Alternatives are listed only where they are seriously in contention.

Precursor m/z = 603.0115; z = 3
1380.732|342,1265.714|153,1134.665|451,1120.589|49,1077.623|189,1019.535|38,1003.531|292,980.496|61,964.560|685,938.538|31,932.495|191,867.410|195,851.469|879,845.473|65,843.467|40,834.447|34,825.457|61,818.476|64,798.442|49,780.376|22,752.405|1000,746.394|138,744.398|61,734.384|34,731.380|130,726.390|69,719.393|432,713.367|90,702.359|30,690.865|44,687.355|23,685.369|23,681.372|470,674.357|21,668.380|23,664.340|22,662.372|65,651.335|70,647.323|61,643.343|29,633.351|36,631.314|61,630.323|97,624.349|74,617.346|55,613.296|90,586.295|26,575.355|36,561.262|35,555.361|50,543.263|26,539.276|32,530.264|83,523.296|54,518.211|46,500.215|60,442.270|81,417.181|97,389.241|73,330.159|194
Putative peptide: VITLDMGLLVAGTK(+57.02)YR - 70%
Peak annotations: 417.18: internal-LDMG; 523.30: y3; 624.35: y4; 633.35: y11²⁺; 664.34: y5-NH3; 681.37: y5; 690.87: y12²⁺; 734.38: y6-H2O; 752.41: y6; 825.46: b8-H2O; 834.45: y7-NH3; 843.47: b8; 845.47: y15-H2O²⁺; 851.47: y7; 938.54: b9-H2O; 964.56: y8; 1077.62: y9; 1134.67: y10; 1265.71: y11; 1380.73: y12

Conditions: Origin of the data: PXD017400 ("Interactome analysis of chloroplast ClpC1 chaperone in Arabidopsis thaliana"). Sample organism: Arabidopsis thaliana. The sample: material: rosette leaf, StrepTactin affinity eluate. The digest was prepared with trypsin. The spectra were recorded on Q Exactive.